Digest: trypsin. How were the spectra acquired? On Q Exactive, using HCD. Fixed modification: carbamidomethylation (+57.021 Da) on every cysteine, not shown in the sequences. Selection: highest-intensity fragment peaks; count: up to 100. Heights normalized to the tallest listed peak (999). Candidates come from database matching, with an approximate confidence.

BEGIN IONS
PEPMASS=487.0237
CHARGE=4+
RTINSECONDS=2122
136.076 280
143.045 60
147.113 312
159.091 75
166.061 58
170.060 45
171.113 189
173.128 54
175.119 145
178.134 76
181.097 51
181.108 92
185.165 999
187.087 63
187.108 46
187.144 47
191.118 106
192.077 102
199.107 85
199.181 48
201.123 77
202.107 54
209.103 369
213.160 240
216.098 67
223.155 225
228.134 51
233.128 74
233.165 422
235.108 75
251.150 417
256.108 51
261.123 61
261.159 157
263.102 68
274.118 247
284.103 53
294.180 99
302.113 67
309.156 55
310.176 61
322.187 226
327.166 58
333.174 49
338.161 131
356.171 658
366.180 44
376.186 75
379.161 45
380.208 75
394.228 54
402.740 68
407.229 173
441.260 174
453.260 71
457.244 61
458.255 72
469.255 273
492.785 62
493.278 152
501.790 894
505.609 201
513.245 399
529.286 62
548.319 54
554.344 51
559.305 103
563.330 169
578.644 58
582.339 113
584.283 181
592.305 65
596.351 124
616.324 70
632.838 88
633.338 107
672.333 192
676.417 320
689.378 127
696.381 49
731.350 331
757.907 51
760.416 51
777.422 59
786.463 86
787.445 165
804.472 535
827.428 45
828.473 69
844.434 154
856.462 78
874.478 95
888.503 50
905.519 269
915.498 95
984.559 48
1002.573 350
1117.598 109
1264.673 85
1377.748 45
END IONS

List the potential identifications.
VLFAHLFDPTQLRPYK
Estimated confidence: firm

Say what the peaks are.
185.165 -> a2, 501.790 -> y8++, 356.171 -> internal FAH, 804.472 -> y6, 233.165 -> internal LF-CO, 251.150 -> internal HL, 513.245 -> internal HLFD, 209.103 -> internal AH, 1002.573 -> y8, 676.417 -> y5, 147.113 -> y1, 136.076 -> immonium Y, 469.255 -> internal LFAH, 905.519 -> y7, 213.160 -> b2, 322.187 -> internal AHL, 223.155 -> internal HL-CO, 505.609 -> y12+++, 171.113 -> internal PT-CO, 407.229 -> y3, 563.330 -> y4, 787.445 -> y6-NH3, 261.159 -> internal LF, 493.278 -> y8-NH3++, 689.378 -> y11++, 596.351 -> internal PTQLR, 1117.598 -> y9, 633.338 -> y10++ isotope, 559.305 -> y9++, 181.108 -> internal AH-CO, 632.838 -> y10++, 1264.673 -> y10, 199.107 -> internal PT, 376.186 -> internal LFD, 235.108 -> internal FD-CO, 233.128 -> internal PY-CO, 453.260 -> y7++, 828.473 -> b7, 263.102 -> internal FD, 402.740 -> y6++, 492.785 -> y8-H2O++, 529.286 -> y13+++, 261.123 -> internal PY, 310.176 -> y2, 327.166 -> internal PTQ, 309.156 -> internal PTQ-H2O, 394.228 -> y6-NH3++, 757.907 -> y12++, 181.097 -> internal PT-H2O, 984.559 -> y8-H2O, 1377.748 -> y11

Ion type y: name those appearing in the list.
y1, y2, y3, y4, y5, y6, y7, y8, y9, y10, y11, y12 and y13.

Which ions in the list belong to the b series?
b2 and b7.

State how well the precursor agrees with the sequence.
theoretical_mz=487.0228; error=+1.8 ppm.

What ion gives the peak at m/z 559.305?
Peak at m/z 559.305, assigned y9++: the last 9 residues (DPTQLRPYK), charge 2+.